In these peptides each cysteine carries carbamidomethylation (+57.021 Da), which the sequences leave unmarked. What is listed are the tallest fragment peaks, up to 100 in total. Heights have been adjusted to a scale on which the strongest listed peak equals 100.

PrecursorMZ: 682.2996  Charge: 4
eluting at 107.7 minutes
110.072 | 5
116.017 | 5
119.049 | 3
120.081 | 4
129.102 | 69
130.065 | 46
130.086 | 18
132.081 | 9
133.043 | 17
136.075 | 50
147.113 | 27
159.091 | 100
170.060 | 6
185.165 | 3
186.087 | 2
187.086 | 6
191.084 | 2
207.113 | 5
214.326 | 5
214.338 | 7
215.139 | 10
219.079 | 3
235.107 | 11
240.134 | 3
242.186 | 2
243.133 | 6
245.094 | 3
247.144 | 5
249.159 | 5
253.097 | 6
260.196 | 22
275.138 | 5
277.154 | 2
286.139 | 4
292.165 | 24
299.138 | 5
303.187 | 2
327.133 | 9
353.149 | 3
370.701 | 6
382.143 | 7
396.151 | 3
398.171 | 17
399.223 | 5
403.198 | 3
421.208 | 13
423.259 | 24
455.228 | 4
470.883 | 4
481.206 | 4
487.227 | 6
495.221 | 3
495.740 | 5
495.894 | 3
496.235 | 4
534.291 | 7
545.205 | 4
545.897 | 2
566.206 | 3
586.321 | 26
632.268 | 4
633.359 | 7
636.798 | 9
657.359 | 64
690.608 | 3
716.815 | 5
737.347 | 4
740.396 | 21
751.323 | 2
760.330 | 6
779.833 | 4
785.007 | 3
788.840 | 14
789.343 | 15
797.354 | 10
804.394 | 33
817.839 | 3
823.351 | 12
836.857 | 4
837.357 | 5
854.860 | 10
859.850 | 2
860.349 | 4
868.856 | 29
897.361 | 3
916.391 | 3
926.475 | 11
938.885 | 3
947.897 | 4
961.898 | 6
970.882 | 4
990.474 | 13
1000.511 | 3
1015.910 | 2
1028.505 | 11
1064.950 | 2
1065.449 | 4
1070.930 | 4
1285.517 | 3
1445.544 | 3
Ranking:
  YKELVEEHPM[Oxidation]CSGCWM[Oxidation]AYYIK (0.99)
Mods: oxidation on M10 and oxidation on M16 | Theoretical neutral mass: 2725.1685 Da | Mass error: +0.3 ppm | Bond coverage: 16 of 20 | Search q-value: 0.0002 | Order taken from the database: Y1-K2, E6-H8, P9-M10
Peak assignments: 159.091 -> Imm-W; 129.102 -> y1-H2O; 657.359 -> y5; 136.075 -> Imm-Y; 804.394 -> y6; 868.856 -> b14++; 147.113 -> y1; 586.321 -> y4; 292.165 -> b2; 423.259 -> y3; 260.196 -> y2; 740.396 -> y6-CH4SO; 130.086 -> y1-NH3; 398.171 -> int(AYY); 133.043 -> Imm-C(cam); 789.343 -> b13++ isotope; 788.840 -> b13++; 990.474 -> y7; 421.208 -> b3; 1028.505 -> b8; 926.475 -> y7-CH4SO; 235.107 -> int(AY); 215.139 -> int(EL-CO); 327.133 -> int(YY); 636.798 -> b10++; 534.291 -> b4; 633.359 -> b5; 382.143 -> int(M[Oxidation]AY); 961.898 -> b15++; 487.227 -> y7-NH3++; 243.133 -> int(EL); 760.330 -> b12++; 275.138 -> b2-NH3; 495.740 -> y7++; 716.815 -> b11++; 249.159 -> int(YI-CO); 110.072 -> Imm-H; 207.113 -> int(AY-CO); 299.138 -> int(YY-CO); 860.349 -> b14-NH3++; 1070.930 -> b17++; 545.205 -> int(M[Oxidation]AYY); 779.833 -> b13-H2O++; 396.151 -> int(EEH); 245.094 -> int(PM[Oxidation]); 403.198 -> b3-H2O; 495.221 -> int(VEEH); 219.079 -> int(M[Oxidation]A); 690.608 -> b16+++; 1000.511 -> a8; 191.084 -> int(M[Oxidation]A-CO); 751.323 -> b12-H2O++; 859.850 -> b14-H2O++; 277.154 -> int(YI); 242.186 -> y2-H2O

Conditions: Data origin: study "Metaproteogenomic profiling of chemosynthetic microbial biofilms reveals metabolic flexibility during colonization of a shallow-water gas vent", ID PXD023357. Recorded for this sample: organism: microbial mat metagenome (Epsilon- and Gammaproteobacteria); material: filamentous microbial biofilm; setting: shallow-water marine gas vent, about 3 m depth; extract: total protein, Laemmli buffer and urea, in-gel trypsin digest; method: label-free nanoLC-MS/MS, C18, Q Exactive HF, data-dependent acquisition. Enzyme used for proteolysis: trypsin.